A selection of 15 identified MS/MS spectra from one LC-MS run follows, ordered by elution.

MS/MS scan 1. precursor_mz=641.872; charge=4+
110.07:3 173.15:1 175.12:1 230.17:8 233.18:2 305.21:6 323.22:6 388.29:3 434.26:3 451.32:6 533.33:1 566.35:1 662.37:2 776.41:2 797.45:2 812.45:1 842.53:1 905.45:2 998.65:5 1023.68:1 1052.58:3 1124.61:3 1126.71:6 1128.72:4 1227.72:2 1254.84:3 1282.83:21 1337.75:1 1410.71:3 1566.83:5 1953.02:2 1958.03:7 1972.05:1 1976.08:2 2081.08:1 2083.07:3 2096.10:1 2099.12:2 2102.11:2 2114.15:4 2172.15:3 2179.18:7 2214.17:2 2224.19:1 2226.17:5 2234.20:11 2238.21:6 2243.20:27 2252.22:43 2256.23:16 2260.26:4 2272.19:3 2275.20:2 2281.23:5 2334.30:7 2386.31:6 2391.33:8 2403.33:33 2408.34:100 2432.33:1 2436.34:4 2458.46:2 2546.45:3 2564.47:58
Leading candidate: [+304.2071]-EVENEK[+304.2071]NDK[+304.2071]DK[+304.2071]
Conf.: 0.90
Modifications: a TMTpro tag on the N-terminus, a TMTpro tag on K6, a TMTpro tag on K9 and a TMTpro tag on K11
Matched intensity: 20%
Backbone bonds with an ion: 9 of 10
Order not shown by the fragments: N7-D8
Marked peaks: intact tag 305.21, b1 434.26, y1 451.32, b2 533.33, y2 566.35, b3 662.37, b4 776.41, b5 905.45, y3 998.65, y5 1227.72, b6 1337.75, b8 1566.83, b10 2114.15, p 2564.47

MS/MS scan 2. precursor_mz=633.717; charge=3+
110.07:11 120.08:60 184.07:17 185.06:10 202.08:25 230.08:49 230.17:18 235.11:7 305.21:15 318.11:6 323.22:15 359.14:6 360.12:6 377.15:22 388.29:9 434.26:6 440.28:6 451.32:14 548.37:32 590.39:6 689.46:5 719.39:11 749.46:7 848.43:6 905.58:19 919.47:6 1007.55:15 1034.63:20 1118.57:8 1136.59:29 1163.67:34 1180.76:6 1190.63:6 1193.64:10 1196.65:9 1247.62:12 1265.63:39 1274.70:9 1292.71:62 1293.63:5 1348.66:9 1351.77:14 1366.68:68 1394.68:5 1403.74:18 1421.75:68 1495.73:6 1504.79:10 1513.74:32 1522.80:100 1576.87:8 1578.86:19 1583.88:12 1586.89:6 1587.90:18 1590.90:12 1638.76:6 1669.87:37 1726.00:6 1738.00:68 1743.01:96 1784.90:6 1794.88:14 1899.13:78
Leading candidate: [+304.2071]-EAVDEAK[+304.2071]PK[+304.2071]
Conf.: 0.90
Modifications: a TMTpro tag on the N-terminus, a TMTpro tag on K7 and a TMTpro tag on K9
Matched intensity: 14%
Backbone bonds with an ion: 6 of 8
From protein: Neuromodulin (Gap43, P07936)
Order not shown by the fragments: A2-D4
Marked peaks: intact tag 305.21, b1 434.26, y1 451.32, y2 548.37, b4 719.39, b5 848.43, b6 919.47, y5 1180.76, b7 1351.77, p 1899.13

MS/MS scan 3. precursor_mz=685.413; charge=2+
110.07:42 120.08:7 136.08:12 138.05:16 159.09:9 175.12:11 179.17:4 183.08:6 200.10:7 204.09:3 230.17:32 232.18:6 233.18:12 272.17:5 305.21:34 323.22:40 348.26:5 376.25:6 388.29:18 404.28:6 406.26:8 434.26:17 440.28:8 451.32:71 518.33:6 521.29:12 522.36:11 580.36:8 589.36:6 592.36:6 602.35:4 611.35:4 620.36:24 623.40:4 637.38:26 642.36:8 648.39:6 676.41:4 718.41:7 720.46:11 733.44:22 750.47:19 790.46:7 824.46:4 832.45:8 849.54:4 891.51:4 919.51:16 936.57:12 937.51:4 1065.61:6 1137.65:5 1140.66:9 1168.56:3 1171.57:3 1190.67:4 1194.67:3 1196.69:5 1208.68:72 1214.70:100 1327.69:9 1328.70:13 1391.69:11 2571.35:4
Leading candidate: [+304.2071]-ESVLGEK[+304.2071]
Conf.: 0.99
Modifications: a TMTpro tag on the N-terminus and a TMTpro tag on K7
Matched intensity: 34%
Backbone bonds with an ion: 6 of 6
From protein: Stonin-2 (Ston2, D4AB66)
Order not shown by the fragments: none
Marked peaks: intact tag 305.21, a1 406.26, b1 434.26, y1 451.32, b2 521.29, y2 580.36, a3 592.36, b3-H2O 602.35, b3 620.36, y3 637.38, p-H2O 2+ 676.41, b4 733.44, y4 750.47, b5 790.46, y5 849.54, a6 891.51, b6 919.51, y6 936.57
Probable co-eluting peptide: [+304.2071]-AAAAENLESK[+304.2071]PEQAPTAK[+304.2071] (4+, m/z 685.39): b3 518.33, y2 522.36, b4 589.36, y3 623.40, b5 718.41, y4 720.46, b6 832.45

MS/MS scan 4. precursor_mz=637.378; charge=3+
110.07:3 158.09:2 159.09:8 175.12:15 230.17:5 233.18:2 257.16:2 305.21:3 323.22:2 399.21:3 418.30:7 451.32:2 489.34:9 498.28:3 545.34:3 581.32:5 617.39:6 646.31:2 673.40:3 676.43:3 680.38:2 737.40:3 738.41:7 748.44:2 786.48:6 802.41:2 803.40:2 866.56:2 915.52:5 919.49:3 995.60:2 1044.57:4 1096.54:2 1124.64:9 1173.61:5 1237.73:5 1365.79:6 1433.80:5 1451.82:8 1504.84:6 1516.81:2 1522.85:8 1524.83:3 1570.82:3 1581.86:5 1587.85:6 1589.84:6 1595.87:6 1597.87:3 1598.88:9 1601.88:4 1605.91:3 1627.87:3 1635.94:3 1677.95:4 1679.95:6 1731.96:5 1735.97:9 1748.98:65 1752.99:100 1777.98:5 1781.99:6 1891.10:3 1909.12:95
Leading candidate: [+304.2071]-K[+304.2071]EEELQSALVR
Conf.: 0.90
Modifications: a TMTpro tag on the N-terminus and a TMTpro tag on K1
Matched intensity: 13%
Backbone bonds with an ion: 7 of 10
From protein: Myosin heavy chain 14 (Myh14, A0A8I6A9A3)
Order not shown by the fragments: S7-V10
Marked peaks: y1-NH3 158.09, y1 175.12, y2-NH3 257.16, intact tag 305.21, y5 545.34, y6 673.40, y7 786.48, b2 866.56, y8 915.52, b3 995.60, y9 1044.57, b4 1124.64, y10 1173.61, b5 1237.73, b6 1365.79

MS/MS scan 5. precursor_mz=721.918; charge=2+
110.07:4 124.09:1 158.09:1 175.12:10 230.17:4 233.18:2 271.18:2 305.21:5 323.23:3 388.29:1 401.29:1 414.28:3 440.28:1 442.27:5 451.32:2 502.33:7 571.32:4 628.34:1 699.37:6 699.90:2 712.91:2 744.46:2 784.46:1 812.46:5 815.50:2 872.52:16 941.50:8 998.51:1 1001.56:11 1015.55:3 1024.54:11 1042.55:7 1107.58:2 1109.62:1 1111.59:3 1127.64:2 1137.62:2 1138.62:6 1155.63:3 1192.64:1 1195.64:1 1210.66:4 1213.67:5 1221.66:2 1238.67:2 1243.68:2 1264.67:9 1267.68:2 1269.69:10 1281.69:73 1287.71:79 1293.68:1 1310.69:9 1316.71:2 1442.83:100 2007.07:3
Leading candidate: [+304.2071]-HEGALETLLR
Conf.: 0.99
Modifications: a TMTpro tag on the N-terminus
Matched intensity: 48%
Backbone bonds with an ion: 9 of 9
From protein: Programmed cell death 6-interacting protein (Pdcd6ip, Q9QZA2)
Order not shown by the fragments: none
Marked peaks: Imm-H 110.07, y1-NH3 158.09, y1 175.12, y2-NH3 271.18, intact tag 305.21, y3 401.29, a1 414.28, b1 442.27, y4 502.33, b2 571.32, b3 628.34, b4 699.37, p-H2O 2+ 712.91, y6 744.46, a5 784.46, b5 812.46, y7 815.50, y8 872.52, b6 941.50, y9 1001.56, b7-H2O 1024.54, b7 1042.55, a8 1127.64, b8-H2O 1137.62, b8 1155.63, p 1442.83

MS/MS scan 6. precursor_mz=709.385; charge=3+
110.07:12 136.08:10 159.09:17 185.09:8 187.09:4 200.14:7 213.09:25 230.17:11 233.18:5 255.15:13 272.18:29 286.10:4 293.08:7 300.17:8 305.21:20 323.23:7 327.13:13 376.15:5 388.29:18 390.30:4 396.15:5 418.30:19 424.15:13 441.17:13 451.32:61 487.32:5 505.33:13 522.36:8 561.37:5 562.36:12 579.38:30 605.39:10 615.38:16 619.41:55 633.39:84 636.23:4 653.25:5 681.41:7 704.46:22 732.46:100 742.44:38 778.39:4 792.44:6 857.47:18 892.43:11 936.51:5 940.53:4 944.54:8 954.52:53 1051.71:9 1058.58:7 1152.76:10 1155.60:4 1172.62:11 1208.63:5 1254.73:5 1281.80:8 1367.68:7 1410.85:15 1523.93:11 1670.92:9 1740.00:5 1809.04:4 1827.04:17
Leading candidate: [+304.2071]-LSQVPDNNPDYQK[+304.2071]
Conf.: 0.99
Modifications: a TMTpro tag on the N-terminus and a TMTpro tag on K13
Matched intensity: 64%
Backbone bonds with an ion: 11 of 12
From protein: Lanosterol synthase (Lss, P48450)
Order not shown by the fragments: P5-D6
Marked peaks: Imm-Y 136.08, int. PD-CO 185.09, int. PD 213.09, intact tag 305.21, int. PDN 327.13, int. PDY 376.15, a1 390.30, b1 418.30, int. PDNN 441.17, y1 451.32, b2-H2O 487.32, b2 505.33, y2-H2O 561.37, y2-NH3 562.36, y2 579.38, a3 605.39, b3-H2O 615.38, b3 633.39, int. PDNNPD 653.25, a4 704.46, b4 732.46, y3 742.44, y4 857.47, y5-H2O 936.51, b6 944.54, y5 954.52, b7 1058.58, b8-NH3 1155.60, b8 1172.62, b10-NH3 1367.68

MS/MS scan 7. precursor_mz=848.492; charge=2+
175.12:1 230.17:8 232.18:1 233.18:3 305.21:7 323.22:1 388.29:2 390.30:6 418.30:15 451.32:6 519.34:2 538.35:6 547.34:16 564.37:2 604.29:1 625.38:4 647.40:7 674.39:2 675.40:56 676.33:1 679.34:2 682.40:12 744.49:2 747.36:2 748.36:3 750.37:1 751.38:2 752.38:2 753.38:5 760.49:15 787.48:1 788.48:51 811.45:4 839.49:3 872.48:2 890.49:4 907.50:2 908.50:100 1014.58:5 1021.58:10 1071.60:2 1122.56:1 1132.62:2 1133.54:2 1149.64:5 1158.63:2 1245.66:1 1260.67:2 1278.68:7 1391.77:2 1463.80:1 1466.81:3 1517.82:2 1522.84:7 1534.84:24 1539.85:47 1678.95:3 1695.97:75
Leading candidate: [+304.2071]-LEQIPEGSSK[+304.2071]
Conf.: 0.99
Modifications: a TMTpro tag on the N-terminus and a TMTpro tag on K10
Matched intensity: 75%
Backbone bonds with an ion: 9 of 9
From protein: Microtubule-associated protein (Map4, A0A8I5ZRQ1)
Order not shown by the fragments: none
Marked peaks: intact tag 305.21, a1 390.30, b1 418.30, y1 451.32, a2 519.34, y2 538.35, b2 547.34, y3 625.38, a3 647.40, b3 675.40, y4 682.40, a4 760.49, b4 788.48, y5 811.45, p-H2O 2+ 839.49, y6-H2O 890.49, y6 908.50, b6 1014.58, y7 1021.58, b7 1071.60, y8-NH3 1132.62, y8 1149.64, b8 1158.63, b9 1245.66, y9-H2O 1260.67, y9 1278.68, p 1695.97

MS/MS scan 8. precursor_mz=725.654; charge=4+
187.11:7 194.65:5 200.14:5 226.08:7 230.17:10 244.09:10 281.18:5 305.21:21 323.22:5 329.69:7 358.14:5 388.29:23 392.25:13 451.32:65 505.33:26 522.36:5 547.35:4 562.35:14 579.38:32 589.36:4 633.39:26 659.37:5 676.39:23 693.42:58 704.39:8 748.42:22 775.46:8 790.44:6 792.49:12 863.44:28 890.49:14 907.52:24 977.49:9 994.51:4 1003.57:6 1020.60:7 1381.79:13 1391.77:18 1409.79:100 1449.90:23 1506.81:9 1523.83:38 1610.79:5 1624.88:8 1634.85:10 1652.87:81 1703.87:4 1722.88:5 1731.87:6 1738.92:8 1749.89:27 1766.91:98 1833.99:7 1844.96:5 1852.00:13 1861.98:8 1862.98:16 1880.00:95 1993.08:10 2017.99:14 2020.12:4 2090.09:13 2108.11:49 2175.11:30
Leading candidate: [+304.2071]-SLQDDNK[+304.2071]NENLLDVNQK[+304.2071]
Conf.: 0.99
Modifications: a TMTpro tag on the N-terminus, a TMTpro tag on K7 and a TMTpro tag on K17
Matched intensity: 84%
Backbone bonds with an ion: 16 of 16
Order not shown by the fragments: none
Marked peaks: int. QD 244.09, intact tag 305.21, int. NEN 358.14, b1 392.25, y1 451.32, b2 505.33, int. NK[+304.2071] 547.35, y2-NH3 562.35, y2 579.38, b3 633.39, y3-NH3 676.39, y3 693.42, b4 748.42, y4-NH3 775.46, int. NK[+304.2071]NE 790.44, y4 792.49, b5 863.44, y5-NH3 890.49, y5 907.52, b6 977.49, y6-NH3 1003.57, y6 1020.60, a7 1381.79, b7-H2O 1391.77, b7 1409.79, b8-NH3 1506.81, b8 1523.83, a9 1624.88, b9-H2O 1634.85, b9 1652.87, a10 1738.92, b10-NH3 1749.89, b10 1766.91, a11 1852.00, b11-H2O 1861.98, b11-NH3 1862.98, b11 1880.00, b12 1993.08, y12-NH3 2020.12, b13-H2O 2090.09, b13 2108.11

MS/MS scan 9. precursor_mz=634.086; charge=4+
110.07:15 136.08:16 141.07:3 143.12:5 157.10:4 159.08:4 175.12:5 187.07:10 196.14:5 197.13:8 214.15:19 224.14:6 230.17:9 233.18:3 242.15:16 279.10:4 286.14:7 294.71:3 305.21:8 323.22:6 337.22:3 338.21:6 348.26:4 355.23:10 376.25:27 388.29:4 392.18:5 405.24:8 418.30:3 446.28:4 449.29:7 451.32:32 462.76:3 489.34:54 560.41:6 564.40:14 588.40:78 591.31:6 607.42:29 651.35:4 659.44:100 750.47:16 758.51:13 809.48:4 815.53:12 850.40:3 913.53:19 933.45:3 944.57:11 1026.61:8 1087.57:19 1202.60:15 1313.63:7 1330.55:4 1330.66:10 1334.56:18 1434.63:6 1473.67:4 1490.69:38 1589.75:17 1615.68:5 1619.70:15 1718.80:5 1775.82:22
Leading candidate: [+304.2071]-ALVAVGEVC[+57.0215]QDYDSDK[+304.2071]R
Conf.: 0.99
Modifications: a TMTpro tag on the N-terminus, carbamidomethylation on C9 and a TMTpro tag on K16
Matched intensity: 65%
Backbone bonds with an ion: 15 of 16
From protein: Copine-7 (Cpne7, H1UBN0)
Order not shown by the fragments: S14-D15
Marked peaks: Imm-Y 136.08, int. VG 157.10, int. GE-CO 159.08, y1 175.12, int. GE 187.07, int. DY 279.10, int. VGE 286.14, intact tag 305.21, a1 348.26, b1 376.25, y4 2+ 405.24, y5 2+ 462.76, b2 489.34, a3 560.41, b3 588.40, y2 607.42, b4 659.44, b5 758.51, y4 809.48, b6 815.53, b7 944.57, y6 1087.57, y7 1202.60, y8-NH3 1313.63, y8 1330.66, y9-NH3 1473.67, y9 1490.69, y10 1589.75, y11 1718.80, y12 1775.82

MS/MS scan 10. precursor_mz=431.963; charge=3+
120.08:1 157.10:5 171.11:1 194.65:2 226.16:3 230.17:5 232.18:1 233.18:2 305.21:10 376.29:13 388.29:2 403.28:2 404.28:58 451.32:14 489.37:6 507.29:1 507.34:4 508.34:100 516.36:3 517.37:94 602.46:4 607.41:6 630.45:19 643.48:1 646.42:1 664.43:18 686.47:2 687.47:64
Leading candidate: [+304.2071]-VLIGVGK[+304.2071]
Conf.: 0.99
Modifications: a TMTpro tag on the N-terminus and a TMTpro tag on K7
Matched intensity: 94%
Backbone bonds with an ion: 6 of 6
Order not shown by the fragments: none
Marked peaks: int. GV 157.10, int. IG 171.11, y1 2+ 226.16, intact tag 305.21, a1 376.29, b1 404.28, y1 451.32, a2 489.37, y2 508.34, b2 517.37, a3 602.46, y3 607.41, b3 630.45, y4-H2O 646.42, y4 664.43, b4 687.47

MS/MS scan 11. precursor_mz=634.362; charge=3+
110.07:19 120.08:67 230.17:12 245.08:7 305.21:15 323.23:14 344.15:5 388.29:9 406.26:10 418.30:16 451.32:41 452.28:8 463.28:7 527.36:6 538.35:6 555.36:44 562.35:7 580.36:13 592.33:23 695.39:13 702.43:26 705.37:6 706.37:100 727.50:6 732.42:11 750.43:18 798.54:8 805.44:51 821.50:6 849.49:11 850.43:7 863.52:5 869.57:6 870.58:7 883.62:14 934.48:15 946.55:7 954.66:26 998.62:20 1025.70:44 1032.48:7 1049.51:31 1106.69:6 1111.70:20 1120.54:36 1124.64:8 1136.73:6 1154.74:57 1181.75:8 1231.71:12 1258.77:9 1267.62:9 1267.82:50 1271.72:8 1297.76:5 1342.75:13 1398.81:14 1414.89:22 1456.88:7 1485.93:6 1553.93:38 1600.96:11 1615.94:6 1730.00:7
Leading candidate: [+304.2071]-SLSGTLTELDEK[+304.2071]
Conf.: 0.90
Modifications: a TMTpro tag on the N-terminus and a TMTpro tag on K12
Matched intensity: 11%
Backbone bonds with an ion: 5 of 11
Order not shown by the fragments: S1-T5, T7-L9
Marked peaks: intact tag 305.21, y1 451.32, y2-H2O 562.35, y2 580.36, y3 695.39, b5-H2O 732.42, b5 750.43, b6 863.52, b7-H2O 946.55

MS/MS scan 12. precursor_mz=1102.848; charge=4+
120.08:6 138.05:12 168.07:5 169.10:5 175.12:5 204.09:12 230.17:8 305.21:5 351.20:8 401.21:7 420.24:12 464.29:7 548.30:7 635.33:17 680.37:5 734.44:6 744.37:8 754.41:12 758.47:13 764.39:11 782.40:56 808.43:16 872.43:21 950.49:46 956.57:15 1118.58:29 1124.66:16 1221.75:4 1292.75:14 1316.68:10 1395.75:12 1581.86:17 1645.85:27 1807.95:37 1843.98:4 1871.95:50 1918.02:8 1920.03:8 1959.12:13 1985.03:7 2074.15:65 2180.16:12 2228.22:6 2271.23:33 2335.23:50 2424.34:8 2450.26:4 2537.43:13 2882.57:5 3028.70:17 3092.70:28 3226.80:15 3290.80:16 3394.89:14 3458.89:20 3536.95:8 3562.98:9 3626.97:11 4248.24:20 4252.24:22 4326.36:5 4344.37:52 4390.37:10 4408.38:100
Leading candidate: [+304.2071]-DQSFPAPAPTPLK[+304.2071]DPGPVIPEPEK[+304.2071]DGAPM[+15.9949]VPER
Conf.: 0.99
Modifications: a TMTpro tag on the N-terminus, a TMTpro tag on K13, a TMTpro tag on K24 and oxidation on M29
Matched intensity: 80%
Backbone bonds with an ion: 18 of 32
From protein: Microtubule-associated protein 6 (Map6, Q63560)
Order not shown by the fragments: P5-A6, P7-A8, P9-T10, P11-L12, P15-G16, P17-V18, P20-E21, P22-D25, G26-A27, P28-V30, P31-E32
Marked peaks: Imm-F 120.08, int. PA 169.10, y1 175.12, intact tag 305.21, int. PGPV 351.20, y3 401.21, b1 420.24, int. PGPVI 464.29, b2 548.30, b3 635.33, y6-CH4SO 680.37, y6 744.37, a4 754.41, int. PLK[+304.2071]D 758.47, b4-H2O 764.39, b4 782.40, y8-CH4SO 808.43, y8 872.43, b6 950.49, int. PTPLK[+304.2071]D 956.57, b8 1118.58, b10 1316.68, y12-CH4SO 1581.86, y12 1645.85, y14-CH4SO 1807.95, y14 1871.95, b13 1959.12, y15 1985.03, b14 2074.15, b16 2228.22, y19-CH4SO 2271.23, y19 2335.23, b18 2424.34, y20 2450.26, b19 2537.43, y21 2882.57, y23-CH4SO 3028.70, y23 3092.70, y25-CH4SO 3226.80, y25 3290.80, y27-CH4SO 3394.89, y27 3458.89, b25 3536.95, y29-CH4SO 3562.98, y29 3626.97, p 4408.38

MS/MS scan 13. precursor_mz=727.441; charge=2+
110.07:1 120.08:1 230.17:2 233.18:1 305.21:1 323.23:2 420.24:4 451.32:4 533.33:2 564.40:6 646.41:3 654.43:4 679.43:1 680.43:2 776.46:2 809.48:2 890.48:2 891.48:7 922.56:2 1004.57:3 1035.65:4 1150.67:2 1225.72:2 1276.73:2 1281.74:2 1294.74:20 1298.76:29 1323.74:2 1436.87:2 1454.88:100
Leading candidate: [+304.2071]-DLLEDLK[+304.2071]
Conf.: 0.85
Other contenders: [+304.2071]-DLIEDLK[+304.2071] (0.05)
Modifications: a TMTpro tag on the N-terminus and a TMTpro tag on K7
Matched intensity: 11%
Backbone bonds with an ion: 6 of 6
Order not shown by the fragments: none
Marked peaks (top candidate): intact tag 305.21, b1 420.24, y1 451.32, b2 533.33, y2 564.40, b3 646.41, y3 679.43, b5 890.48

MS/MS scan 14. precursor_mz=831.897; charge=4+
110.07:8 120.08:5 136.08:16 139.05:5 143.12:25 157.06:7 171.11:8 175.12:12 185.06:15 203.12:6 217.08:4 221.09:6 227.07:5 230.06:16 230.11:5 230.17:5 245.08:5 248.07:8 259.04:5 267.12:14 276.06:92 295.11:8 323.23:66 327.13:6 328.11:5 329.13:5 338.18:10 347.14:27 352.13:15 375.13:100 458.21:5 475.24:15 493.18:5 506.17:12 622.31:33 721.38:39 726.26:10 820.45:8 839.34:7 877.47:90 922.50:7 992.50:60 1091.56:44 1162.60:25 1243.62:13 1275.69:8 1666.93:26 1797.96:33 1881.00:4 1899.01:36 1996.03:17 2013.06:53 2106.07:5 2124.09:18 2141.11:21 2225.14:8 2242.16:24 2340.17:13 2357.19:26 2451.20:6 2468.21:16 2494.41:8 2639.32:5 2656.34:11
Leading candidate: [+304.2071]-C[+57.0215]DVMYGIEDTQNTMSLAVDGVVFHYR
Conf.: 0.90
Modifications: a TMTpro tag on the N-terminus and carbamidomethylation on C1
Matched intensity: 35%
Backbone bonds with an ion: 11 of 25
From protein: Versican core protein (Fragments) (Vcan, Q9ERB4)
Order not shown by the fragments: C1-S15
Marked peaks: Imm-H 110.07, Imm-F 120.08, Imm-Y 136.08, y1 175.12, int. NTM-H2O 329.13, y2 338.18, int. NTM 347.14, int. MYG 352.13, y3-NH3 458.21, y3 475.24, y4 622.31, y5 721.38, y6 820.45, y7 877.47, y8 992.50, y9 1091.56, y10 1162.60, y11 1275.69

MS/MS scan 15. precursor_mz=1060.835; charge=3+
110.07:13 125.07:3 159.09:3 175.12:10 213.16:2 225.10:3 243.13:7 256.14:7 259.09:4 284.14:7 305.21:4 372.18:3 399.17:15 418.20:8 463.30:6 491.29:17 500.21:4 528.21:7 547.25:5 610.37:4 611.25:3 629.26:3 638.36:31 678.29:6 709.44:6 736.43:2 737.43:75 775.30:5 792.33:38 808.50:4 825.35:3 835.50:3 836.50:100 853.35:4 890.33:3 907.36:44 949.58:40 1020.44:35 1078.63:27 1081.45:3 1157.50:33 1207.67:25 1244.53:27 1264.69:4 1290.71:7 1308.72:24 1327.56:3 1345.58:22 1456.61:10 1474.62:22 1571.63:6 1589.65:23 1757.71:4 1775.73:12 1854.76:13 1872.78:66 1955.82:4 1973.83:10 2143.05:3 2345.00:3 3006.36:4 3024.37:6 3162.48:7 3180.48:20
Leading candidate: [+304.2071]-WFVVLEETPWDETSHIDNMENER
Conf.: 0.99
Modifications: a TMTpro tag on the N-terminus
Matched intensity: 96%
Backbone bonds with an ion: 21 of 22
Order not shown by the fragments: N21-E22
Marked peaks: Imm-H 110.07, Imm-W 159.09, y1 175.12, int. VL 213.16, int. SH 225.10, int. LE 243.13, int. PW-CO 256.14, int. EE 259.09, int. PW 284.14, intact tag 305.21, int. LEE 372.18, int. PWD 399.17, y3 418.20, a1 463.30, b1 491.29, int. TPWD 500.21, int. PWDE 528.21, y4 547.25, a2 610.37, int. PWDET 629.26, b2 638.36, y5 678.29, a3 709.44, b3 737.43, y6-NH3 775.30, y6 792.33, a4 808.50, b4 836.50, y7-NH3 890.33, y7 907.36, b5 949.58, y8 1020.44, b6 1078.63, y9 1157.50, b7 1207.67, y10 1244.53, b8-H2O 1290.71, b8 1308.72, y11-H2O 1327.56, y11 1345.58, y12-H2O 1456.61, y12 1474.62, y13-H2O 1571.63, y13 1589.65, y14-H2O 1757.71, y14 1775.73, y15-H2O 1854.76, y15 1872.78, y16-H2O 1955.82, y16 1973.83, b15-H2O 2143.05, y19 2345.00, b22 3006.36, p 3180.48

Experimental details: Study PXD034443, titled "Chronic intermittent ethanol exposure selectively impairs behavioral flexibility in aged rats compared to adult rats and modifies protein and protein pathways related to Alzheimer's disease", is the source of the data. This sample is of Rattus norvegicus origin. Young adult (8 weeks) and aged (70 weeks) rats received ethanol or water by gavage every other day ten times, then were tested for spatial memory and behavioral flexibility. Hippocampal proteomes and phosphoproteomes were compared between ethanol- and water-treated rats within each age group using TMTpro multiplexing, with one plex per age group fractionated into many runs. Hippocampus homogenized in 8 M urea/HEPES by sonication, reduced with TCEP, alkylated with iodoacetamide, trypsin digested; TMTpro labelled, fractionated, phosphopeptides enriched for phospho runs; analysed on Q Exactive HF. Protein digestion was performed with trypsin. Instrument | Q Exactive HF.